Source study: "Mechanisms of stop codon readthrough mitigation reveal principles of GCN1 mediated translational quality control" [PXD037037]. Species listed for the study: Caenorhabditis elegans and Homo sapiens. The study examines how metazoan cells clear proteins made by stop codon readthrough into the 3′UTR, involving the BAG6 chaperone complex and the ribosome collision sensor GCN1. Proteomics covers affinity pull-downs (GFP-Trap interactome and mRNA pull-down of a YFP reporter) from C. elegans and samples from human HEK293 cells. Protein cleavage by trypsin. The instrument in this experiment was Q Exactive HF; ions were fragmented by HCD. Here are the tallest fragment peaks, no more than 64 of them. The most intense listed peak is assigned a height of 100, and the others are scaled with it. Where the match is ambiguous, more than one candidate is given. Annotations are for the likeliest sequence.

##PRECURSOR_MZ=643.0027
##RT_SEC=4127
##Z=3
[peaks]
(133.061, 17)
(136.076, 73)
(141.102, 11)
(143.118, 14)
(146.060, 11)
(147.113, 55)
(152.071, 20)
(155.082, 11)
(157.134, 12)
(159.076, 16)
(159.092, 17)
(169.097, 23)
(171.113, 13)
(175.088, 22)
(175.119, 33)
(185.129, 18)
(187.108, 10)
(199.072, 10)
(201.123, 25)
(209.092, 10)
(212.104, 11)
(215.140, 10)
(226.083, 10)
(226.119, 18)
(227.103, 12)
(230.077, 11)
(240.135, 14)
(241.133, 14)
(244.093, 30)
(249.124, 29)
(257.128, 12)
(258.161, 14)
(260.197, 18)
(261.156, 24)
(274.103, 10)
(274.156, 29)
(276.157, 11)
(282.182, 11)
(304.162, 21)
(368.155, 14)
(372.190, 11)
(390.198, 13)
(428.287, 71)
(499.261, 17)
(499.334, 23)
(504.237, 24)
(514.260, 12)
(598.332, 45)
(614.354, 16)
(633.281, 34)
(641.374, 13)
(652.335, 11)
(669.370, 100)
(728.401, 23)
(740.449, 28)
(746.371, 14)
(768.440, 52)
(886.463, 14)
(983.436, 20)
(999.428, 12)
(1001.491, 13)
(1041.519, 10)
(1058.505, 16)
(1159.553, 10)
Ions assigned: 147.113 -> y1 | 260.197 -> y2 | 428.287 -> y4 | 614.354 -> y6 | 728.401 -> y7 | 886.463 -> y9 | 1001.491 -> y10 | 1058.505 -> y11 | 1159.553 -> y12 | 499.261 -> b4 | 598.332 -> b5 | 669.370 -> b6 | 768.440 -> b7 | 1041.519 -> b10 | 241.133 -> b4-H2O++ | 652.335 -> b6-NH3 | 641.374 -> a6 | 230.077 -> internal-GDG | 240.135 -> internal-APA | 274.103 -> internal-TGD | 282.182 -> internal-PAL
Potential peptides: {"NREVVAVTGDGTNDAPALK": "99%"}
Molecular formula: C80H135N25O30
Mass error: +2.9 ppm
Intensity explained: 40%
Protein match: Calcium-transporting ATPase (mca-2, O76833)
Species: Caenorhabditis elegans
Precursor neutral mass: 1925.986 Da